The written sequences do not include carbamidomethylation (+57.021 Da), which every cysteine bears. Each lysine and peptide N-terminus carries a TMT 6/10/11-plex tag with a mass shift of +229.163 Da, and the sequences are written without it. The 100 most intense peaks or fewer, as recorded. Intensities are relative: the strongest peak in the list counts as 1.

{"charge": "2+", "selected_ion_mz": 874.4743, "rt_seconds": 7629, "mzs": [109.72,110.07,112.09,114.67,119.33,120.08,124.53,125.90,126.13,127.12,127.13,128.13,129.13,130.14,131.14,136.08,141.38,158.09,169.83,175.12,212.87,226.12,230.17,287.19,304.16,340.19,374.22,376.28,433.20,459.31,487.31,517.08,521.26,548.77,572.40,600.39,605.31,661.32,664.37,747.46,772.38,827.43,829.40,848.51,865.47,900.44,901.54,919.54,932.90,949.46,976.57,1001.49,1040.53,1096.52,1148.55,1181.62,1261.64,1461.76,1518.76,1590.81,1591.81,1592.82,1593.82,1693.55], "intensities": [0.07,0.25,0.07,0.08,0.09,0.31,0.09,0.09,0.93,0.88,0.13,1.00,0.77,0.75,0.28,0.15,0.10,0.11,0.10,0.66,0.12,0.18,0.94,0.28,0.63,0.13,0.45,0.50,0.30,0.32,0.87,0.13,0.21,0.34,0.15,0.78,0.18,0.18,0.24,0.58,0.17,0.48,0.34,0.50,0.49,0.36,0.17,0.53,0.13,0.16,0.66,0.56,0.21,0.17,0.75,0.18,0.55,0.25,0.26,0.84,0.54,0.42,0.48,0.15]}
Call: GSLLFTAGPLEEER
Confidence: 99%
Elemental formula: C75[13C]4H127N18[15N]O25; Theoretical neutral mass: 1746.9355 Da; Intensity explained: 71%; Bond coverage: 11 of 13; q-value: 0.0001; Precursor neutral mass: 1746.934 Da
Labelled peaks: 175.12 = y1 | 304.16 = y2 | 433.20 = y3 | 772.38 = y6 | 829.40 = y7 | 900.44 = y8 | 1001.49 = y9 | 1148.55 = y10 | 1261.64 = y11 | 1461.76 = y13 | 287.19 = b1 | 374.22 = b2 | 487.31 = b3 | 600.39 = b4 | 747.46 = b5 | 848.51 = b6 | 919.54 = b7 | 976.57 = b8 | 158.09 = y1-NH3 | 901.54 = b7-H2O | 459.31 = a3 | 572.40 = a4 | 865.47 = precursor-H2O(2+) | 226.12 = internal AGP | 340.19 = internal PLE | 112.09 = Imm-R-NH3 | 120.08 = Imm-F | 230.17 = cleaved tag | 126.13 = reporter | 127.12 = reporter | 127.13 = reporter | 128.13 = reporter | 129.13 = reporter | 130.14 = reporter | 131.14 = reporter

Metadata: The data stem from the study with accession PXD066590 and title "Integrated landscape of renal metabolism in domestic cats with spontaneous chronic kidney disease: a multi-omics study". Sample origin: Felis catus. Sample conditions: material: kidney medulla. Digestion enzyme: trypsin. MS instrument: Orbitrap Fusion Lumos.